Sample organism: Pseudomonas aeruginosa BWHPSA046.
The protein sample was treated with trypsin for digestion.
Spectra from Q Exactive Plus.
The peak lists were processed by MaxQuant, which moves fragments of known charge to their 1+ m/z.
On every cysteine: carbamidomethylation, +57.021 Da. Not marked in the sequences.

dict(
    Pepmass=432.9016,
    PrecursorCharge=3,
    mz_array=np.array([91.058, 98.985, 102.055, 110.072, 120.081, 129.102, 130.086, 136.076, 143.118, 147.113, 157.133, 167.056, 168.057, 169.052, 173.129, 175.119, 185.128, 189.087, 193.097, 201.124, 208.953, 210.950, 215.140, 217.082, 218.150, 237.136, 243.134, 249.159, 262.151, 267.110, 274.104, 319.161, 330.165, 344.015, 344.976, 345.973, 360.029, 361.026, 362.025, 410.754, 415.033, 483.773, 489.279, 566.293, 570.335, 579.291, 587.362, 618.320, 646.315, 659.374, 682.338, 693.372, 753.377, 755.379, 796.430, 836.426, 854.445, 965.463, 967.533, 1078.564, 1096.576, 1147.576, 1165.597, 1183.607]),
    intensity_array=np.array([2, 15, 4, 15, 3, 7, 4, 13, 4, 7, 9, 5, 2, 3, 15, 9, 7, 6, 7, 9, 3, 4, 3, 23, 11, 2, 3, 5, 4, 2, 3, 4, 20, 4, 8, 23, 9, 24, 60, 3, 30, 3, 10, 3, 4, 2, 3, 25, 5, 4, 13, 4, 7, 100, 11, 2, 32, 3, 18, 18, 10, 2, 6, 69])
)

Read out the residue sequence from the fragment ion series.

In neutral form, the 3+ precursor at m/z 432.9016 has a mass of 1295.683 Da.

y ions: C-terminus first, starting mass water plus a proton (19.018):
y1 175.119: +156.101 = R
y2 262.151: +87.032 = S
y4 489.279: +227.128 = maybe A + R, or L/I + N, or Q + V; order not shown
y5 618.320: +129.041 = E
y6 755.379: +137.059 = H
y7 854.445: +99.066 = V
y8 967.533: +113.088 = L/I
y9 1096.576: +129.043 = E
y10 1183.607: +87.031 = S
Remaining mass between the last y ion and MH+: 113.08 = L/I

b ladder, starting at 1.007 for a proton, read from the N-terminus:
b2 201.124: +200.117 = maybe L/I + S, or T + V; order not shown
b3 330.165: +129.041 = E

Reading, N- to C-terminus: LSELVHE[227.128 Da]SR (unresolved stretches are given as masses). L = Leu or Ile.

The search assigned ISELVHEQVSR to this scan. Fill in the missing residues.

Gap 227.128 -> QV (227.127)
Total: 1295.683 Da calculated, 1295.683 Da from the precursor.

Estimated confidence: 0.99
Peak assignments: 102.06: imm E, 110.07: imm H, 173.13: a(2)+, 175.12: y(1)+, 189.09: int. SE-CO, 201.12: b(2)+, 215.14: int. EL-CO, 217.08: int. SE, 237.14: int. VH, 243.13: int. EL, 262.15: y(2)+, 267.11: int. HE, 330.17: b(3)+, 489.28: y(4)+, 618.32: y(5)+, 755.38: y(6)+, 854.45: y(7)+, 967.53: y(8)+, 1078.56: y(9)-H2O+, 1096.58: y(9)+, 1165.60: y(10)-H2O+, 1183.61: y(10)+